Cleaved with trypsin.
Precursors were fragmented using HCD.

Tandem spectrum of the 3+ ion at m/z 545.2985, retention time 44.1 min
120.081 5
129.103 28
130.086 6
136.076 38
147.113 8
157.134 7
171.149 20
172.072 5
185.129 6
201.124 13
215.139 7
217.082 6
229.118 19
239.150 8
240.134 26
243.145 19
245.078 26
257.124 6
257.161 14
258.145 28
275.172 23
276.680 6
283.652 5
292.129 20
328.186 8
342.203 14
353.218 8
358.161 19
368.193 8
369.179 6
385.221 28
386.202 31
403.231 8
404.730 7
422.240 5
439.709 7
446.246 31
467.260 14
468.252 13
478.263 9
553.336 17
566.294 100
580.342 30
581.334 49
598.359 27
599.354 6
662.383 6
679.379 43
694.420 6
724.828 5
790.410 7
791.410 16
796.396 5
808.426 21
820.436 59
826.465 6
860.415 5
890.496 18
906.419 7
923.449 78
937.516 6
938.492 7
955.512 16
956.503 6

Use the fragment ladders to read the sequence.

From precursor m/z 545.2985 and charge 3+, the neutral mass comes to 1632.874 Da.

y series (read from the C-terminus; start 19.018, water plus a proton):
y1 147.113: +128.095 = K
y2 275.172: +128.059 = Q
y3 403.231: +128.059 = Q
y4 566.294: +163.063 = Y
y5 679.379: +113.085 = L/I
y6 808.426: +129.047 = E
y7 923.449: +115.023 = a mass that would fit D
Remainder from the last y ion to MH+: 710.43 = a gap, not read here

The b series goes from the N-terminus, and its starting value is a proton (1.007):
b2 257.161: +256.154 = a gap that could be K + Q
b? 598.359: +341.198 = a gap, not read here
b? 826.465: +228.106 = a gap that could be D + L/I, or E + V, or M + P
b? 955.512: +129.047 = E

b 598.359 plus y 923.449 differs from the neutral mass plus two protons by 113.08 = L/I

Partial sequence: {256.154}{341.198}L{115.023}ELYQQK. Mass does not tell L from I, so L stands for either.

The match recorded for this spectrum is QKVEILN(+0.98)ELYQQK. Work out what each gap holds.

256.154: QK, 256.154 by calculation
341.198: VEI, 341.195 by calculation
115.023: N(+0.98), 115.027 by calculation
Peptide mass: 1632.872 Da (calculated).

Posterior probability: 98%
Peak labels:
147.113  y_1 +K
275.172  y_2 +Q
403.231  y_3 +Q
566.294  y_4 +Y
283.652  y_4²⁺
679.379  y_5 +L
808.426  y_6 +E
923.449  y_7 +N(+0.98)
257.161  b_2 +QK
598.359  b_5 +VEI
826.465  b_7 +LN(+0.98)
955.512  b_8 +E
478.263  b_8²⁺
129.103  y_1-H2O
130.086  y_1-NH3
258.145  y_2-NH3
385.221  y_3-H2O
386.202  y_3-NH3
790.410  y_6-H2O
906.419  y_7-NH3
239.150  b_2-H2O
240.134  b_2-NH3
120.081  b_2-H2O²⁺
467.260  b_4-H2O
580.342  b_5-H2O
581.334  b_5-NH3
694.420  b_6-NH3
404.730  b_7-H2O²⁺
938.492  b_8-NH3
201.124  int(VE-CO)
217.082  int(N(+0.98)E-CO)
229.118  int(VE)
245.078  int(N(+0.98)E)
257.124  int(QQ)
292.129  int(YQ)
342.203  int(VEI)
358.161  int(LN(+0.98)E)
136.076  imm Y